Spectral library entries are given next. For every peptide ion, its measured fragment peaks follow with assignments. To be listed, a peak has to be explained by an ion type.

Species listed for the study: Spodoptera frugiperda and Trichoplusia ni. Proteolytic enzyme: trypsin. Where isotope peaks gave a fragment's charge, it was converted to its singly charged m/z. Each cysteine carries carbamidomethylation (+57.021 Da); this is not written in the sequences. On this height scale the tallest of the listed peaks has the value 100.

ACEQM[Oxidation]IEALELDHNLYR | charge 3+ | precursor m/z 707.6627
175.119=13 "y1"; 204.080=18 "a2"; 232.075=40 "b2"; 240.098=5 "int(EQ-18)"; 243.135=10 "int(IE)"
258.109=7 "int(EQ)"; 261.128=7 "int(M[Oxidation]I)"; 262.087=8 "int(CE-28)"; 290.080=9 "int(CE)"; 314.172=10 "int(IEA)"
338.185=10 "y2"; 351.688=8 "y5^2"; 361.119=9 "b3"; 387.133=23 "int(EQM[Oxidation]-18)"; 390.171=5 "int(M[Oxidation]IE)"
405.147=12 "int(EQM[Oxidation])"; 418.138=8 "int(CEQ)"; 489.179=4 "b4"; 530.265=6 "y8^2"; 565.313=25 "y4"
677.845=4 "y11-18^2"; 678.340=15 "y11-17^2"; 702.369=61 "y5"; 743.394=18 "y12^2"; 871.936=4 "y14-18^2"
913.455=9 "y7-17"; 930.479=53 "y7"; 936.457=4 "y15-18^2"; 945.444=16 "y15^2"; 1041.511=9 "y8-18"
1059.523=83 "y8"; 1172.606=65 "y9"; 1243.645=58 "y10"; 1372.682=100 "y11"; 1485.783=15 "y12"
1568.808=21 "y13-64"; 1632.792=47 "y13"; 1743.850=21 "y14-17"
Match confidence: 99%

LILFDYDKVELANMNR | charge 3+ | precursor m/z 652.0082
120.081=6 "imm. F"; 136.076=8 "imm. Y"; 175.119=19 "y1"; 199.181=100 "a2"; 227.176=56 "b2"
376.187=12 "int(LFD)"; 534.249=11 "y4"; 595.305=7 "y10^2"; 605.287=29 "y5"; 718.374=28 "y6"
807.888=35 "y13^2"; 847.408=90 "y7"; 864.417=51 "y14^2"; 881.452=8 "b15-18^2"; 946.470=67 "y8"
1074.577=20 "y9"; 1189.606=12 "y10"; 1352.679=6 "y11"; 1467.688=21 "y12"
Match confidence: 99%

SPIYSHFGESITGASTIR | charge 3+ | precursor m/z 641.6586
157.097=13 "a2"; 159.077=3 "int(TG)"; 175.119=6 "y1"; 185.092=11 "b2"; 225.099=3 "int(SH)"
298.177=6 "b3"; 388.163=4 "int(YSH)"; 389.251=3 "y3"; 476.283=15 "y4"; 500.731=4 "b9-18^2"
535.232=4 "int(YSHF)"; 547.323=15 "y5"; 604.342=65 "y6"; 667.323=4 "b6-18"; 685.333=4 "b6"
687.382=3 "y7-18"; 705.390=100 "y7"; 731.870=4 "y14^2"; 818.476=10 "y8"; 832.399=5 "b7"
889.423=4 "b8"; 905.510=14 "y9"; 990.474=3 "a9"; 1000.456=5 "b9-18"; 1018.464=29 "b9"
1073.564=3 "y11-18"; 1077.500=4 "a10"; 1087.486=26 "b10-18"; 1091.572=24 "y11"; 1105.496=38 "b10"
1190.589=5 "a11"; 1200.568=8 "b11-18"; 1218.578=4 "b11"; 1220.624=3 "y12-18"; 1238.640=19 "y12"
1375.702=14 "y13"; 1607.786=7 "y15-18"; 1625.793=17 "y15"; 1720.856=4 "y16-18"; 1738.879=14 "y16"
Match confidence: 99%

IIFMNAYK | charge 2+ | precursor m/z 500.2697
120.081=10 "imm. F"; 129.102=2 "y1-18"; 130.086=1 "y1-17"; 136.076=4 "imm. Y"; 147.113=5 "y1"
186.088=1 "int(NA)"; 199.181=70 "a2"; 227.176=20 "b2"; 310.176=10 "y2"; 317.128=6 "int(MNA)"
349.151=2 "int(NAY)"; 381.215=5 "y3"; 393.157=10 "int(FMN)"; 464.196=10 "int(FMNA)"; 495.257=9 "y4"
626.296=16 "y5"; 773.365=100 "y6"; 886.451=17 "y7"
Match confidence: 99%